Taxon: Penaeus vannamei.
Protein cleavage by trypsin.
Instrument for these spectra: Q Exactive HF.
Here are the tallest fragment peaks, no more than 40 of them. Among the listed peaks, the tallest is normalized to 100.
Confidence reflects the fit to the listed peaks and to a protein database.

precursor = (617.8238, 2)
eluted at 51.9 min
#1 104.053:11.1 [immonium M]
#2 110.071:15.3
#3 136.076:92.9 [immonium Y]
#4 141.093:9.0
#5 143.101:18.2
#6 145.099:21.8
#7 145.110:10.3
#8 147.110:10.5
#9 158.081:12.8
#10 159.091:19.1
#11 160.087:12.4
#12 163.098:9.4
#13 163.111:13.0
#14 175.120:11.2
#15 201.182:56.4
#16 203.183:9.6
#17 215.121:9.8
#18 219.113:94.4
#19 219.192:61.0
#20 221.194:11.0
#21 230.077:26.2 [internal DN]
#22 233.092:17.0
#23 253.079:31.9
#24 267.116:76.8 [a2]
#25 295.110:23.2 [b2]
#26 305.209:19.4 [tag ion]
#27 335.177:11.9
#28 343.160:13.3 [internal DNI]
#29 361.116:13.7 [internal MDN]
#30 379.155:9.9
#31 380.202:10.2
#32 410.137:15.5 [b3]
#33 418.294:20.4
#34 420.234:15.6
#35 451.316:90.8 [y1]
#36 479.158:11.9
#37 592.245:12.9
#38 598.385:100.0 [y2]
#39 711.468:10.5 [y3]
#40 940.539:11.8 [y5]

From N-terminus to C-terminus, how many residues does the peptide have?
7 amino acid residues.

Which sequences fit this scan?
YMDNIFK[iTRAQ8plex]
P(correct): 0.98

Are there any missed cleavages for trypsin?
Count: 0.

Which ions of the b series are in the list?
b2 and b3.

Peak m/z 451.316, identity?
The ion y1 accounts for m/z 451.316: the last residue (K), charge 1+.

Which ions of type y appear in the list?
y1, y2, y3 and y5.